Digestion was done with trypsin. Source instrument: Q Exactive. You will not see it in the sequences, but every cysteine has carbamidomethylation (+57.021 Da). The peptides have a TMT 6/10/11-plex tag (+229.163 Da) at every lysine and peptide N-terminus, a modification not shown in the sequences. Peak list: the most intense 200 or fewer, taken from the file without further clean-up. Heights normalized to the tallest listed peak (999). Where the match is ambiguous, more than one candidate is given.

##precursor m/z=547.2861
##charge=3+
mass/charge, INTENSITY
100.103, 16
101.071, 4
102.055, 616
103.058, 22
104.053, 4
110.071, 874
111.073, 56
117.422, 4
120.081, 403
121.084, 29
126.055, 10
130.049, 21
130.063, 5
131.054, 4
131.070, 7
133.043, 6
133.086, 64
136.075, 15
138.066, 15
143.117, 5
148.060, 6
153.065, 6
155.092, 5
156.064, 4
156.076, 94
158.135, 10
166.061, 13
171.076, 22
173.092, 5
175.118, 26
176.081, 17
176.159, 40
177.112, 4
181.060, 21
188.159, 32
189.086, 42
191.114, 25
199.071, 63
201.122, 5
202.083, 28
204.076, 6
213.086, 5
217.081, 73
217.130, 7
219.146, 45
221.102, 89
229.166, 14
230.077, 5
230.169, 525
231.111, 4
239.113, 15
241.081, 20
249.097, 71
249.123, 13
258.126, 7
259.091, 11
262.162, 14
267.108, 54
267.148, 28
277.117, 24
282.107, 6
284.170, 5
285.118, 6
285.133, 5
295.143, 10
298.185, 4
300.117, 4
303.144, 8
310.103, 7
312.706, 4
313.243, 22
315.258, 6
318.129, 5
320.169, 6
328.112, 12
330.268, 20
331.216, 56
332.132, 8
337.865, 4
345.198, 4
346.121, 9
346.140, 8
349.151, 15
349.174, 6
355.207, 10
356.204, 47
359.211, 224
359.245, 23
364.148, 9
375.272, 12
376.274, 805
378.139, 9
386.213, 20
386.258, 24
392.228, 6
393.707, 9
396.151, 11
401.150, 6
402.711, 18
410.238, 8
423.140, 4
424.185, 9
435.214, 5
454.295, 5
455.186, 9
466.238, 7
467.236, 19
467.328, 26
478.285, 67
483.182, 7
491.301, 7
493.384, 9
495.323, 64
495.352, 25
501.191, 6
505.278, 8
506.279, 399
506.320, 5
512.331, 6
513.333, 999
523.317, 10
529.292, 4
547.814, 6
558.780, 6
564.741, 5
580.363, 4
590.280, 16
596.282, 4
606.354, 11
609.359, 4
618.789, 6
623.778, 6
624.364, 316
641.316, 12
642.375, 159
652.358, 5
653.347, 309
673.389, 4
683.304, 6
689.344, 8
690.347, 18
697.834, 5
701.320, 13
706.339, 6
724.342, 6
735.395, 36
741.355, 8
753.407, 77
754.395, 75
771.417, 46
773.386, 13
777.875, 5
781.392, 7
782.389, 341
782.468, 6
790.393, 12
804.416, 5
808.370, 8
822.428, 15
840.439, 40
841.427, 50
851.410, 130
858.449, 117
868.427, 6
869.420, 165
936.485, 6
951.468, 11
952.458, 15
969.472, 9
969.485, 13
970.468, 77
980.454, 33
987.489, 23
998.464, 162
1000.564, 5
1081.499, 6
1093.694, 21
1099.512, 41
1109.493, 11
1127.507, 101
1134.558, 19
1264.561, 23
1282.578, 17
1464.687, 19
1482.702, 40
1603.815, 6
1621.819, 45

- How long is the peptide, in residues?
  Peptide length = 9 residues.

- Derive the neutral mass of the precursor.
  Subtract 1.00728 from the m/z and multiply the result by 3: 1638.836 Da.

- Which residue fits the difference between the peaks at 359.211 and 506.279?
  Between the peaks lies a gap of 147.068, matching phenylalanine (F), for which the residue mass is 147.068.

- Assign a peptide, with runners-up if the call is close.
  1. EFFESEEHK: firm

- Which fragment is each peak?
  102.055,E immonium
103.058,E immonium iso1
110.071,H immonium
111.073,H immonium iso1
120.081,F immonium
121.084,F immonium iso1
189.086,int ES-CO
199.071,int ES-H2O
217.081,int ES
230.169,intact tag
239.113,int EH-CO
241.081,int EE-H2O
249.097,int EH-H2O
249.123,int FE-CO
259.091,int EE
267.108,int EH
267.148,int FF-CO
277.117,int FE
295.143,int FF
328.112,int ESE-H2O
331.216,a1
346.121,int ESE
346.140,int FES-H2O
359.211,b1
359.245,y1-NH3
364.148,int FES
376.274,y1
378.139,int EEH-H2O
386.213,y4++
396.151,int EEH
424.185,int FFE
478.285,a2
483.182,int SEEH
495.323,y2-H2O
506.279,b2
513.333,y2
558.780,y7-H2O++
623.778,b8-H2O++
624.364,y3-H2O
641.316,y8++
642.375,y3
653.347,b3
753.407,y4-H2O
754.395,y4-NH3
771.417,y4
782.389,b4
840.439,y5-H2O
841.427,y5-NH3
851.410,b5-H2O
858.449,y5
869.420,b5
969.485,y6-H2O
970.468,y6-NH3
980.454,b6-H2O
987.489,y6
998.464,b6
1099.512,a7
1109.493,b7-H2O
1127.507,b7
1134.558,y7
1264.561,b8

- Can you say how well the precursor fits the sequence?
  Using the theoretical m/z of 547.2838, one obtains an error of +4.2 ppm.

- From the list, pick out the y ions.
  y1, y2, y3, y4, y5, y6, y7 and y8.

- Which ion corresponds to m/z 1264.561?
  The identity of the m/z 1264.561 peak is b8: the first 8 residues (EFFESEEH), charge 1+.